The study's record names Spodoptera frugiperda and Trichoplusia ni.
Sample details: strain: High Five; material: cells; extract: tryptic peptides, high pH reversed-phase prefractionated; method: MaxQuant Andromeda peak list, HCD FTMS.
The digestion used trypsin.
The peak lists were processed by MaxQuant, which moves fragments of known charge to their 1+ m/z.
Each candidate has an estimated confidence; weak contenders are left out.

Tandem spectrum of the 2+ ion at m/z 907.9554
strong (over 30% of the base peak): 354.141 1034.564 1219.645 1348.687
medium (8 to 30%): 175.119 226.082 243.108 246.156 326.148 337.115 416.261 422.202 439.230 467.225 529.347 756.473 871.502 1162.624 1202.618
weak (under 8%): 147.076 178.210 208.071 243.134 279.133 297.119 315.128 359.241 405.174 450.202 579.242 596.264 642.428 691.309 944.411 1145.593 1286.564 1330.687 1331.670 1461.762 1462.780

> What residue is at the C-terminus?
R, arginine.

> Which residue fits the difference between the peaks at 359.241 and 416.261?
Measured gap 57.020 versus residue mass 57.021: a match to glycine (G).

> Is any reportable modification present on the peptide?
Yes (cyclisation to pyroglutamate on the N-terminus).

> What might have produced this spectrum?
(pyro)-QNQIEGQYDNLLGLAR
Conf.: very strong, 99%
Lower-ranked matches: none close

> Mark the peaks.
175.119 y1 | 208.071 b2-H2O | 226.082 b2 | 243.108 internal NQ | 243.134 internal IE | 246.156 y2 | 297.119 internal EGQ-H2O | 315.128 internal EGQ | 326.148 a3 | 337.115 b3-NH3 | 354.141 b3 | 359.241 y3 | 416.261 y4 | 439.230 a4 | 450.202 b4-NH3 | 467.225 b4 | 529.347 y5 | 579.242 b5-NH3 | 596.264 b5 | 642.428 y6 | 756.473 y7 | 871.502 y8 | 944.411 b8 | 1034.564 y9 | 1145.593 y10-NH3 | 1162.624 y10 | 1202.618 y11-NH3 | 1219.645 y11 | 1286.564 b11 | 1330.687 y12-H2O | 1331.670 y12-NH3 | 1348.687 y12 | 1461.762 y13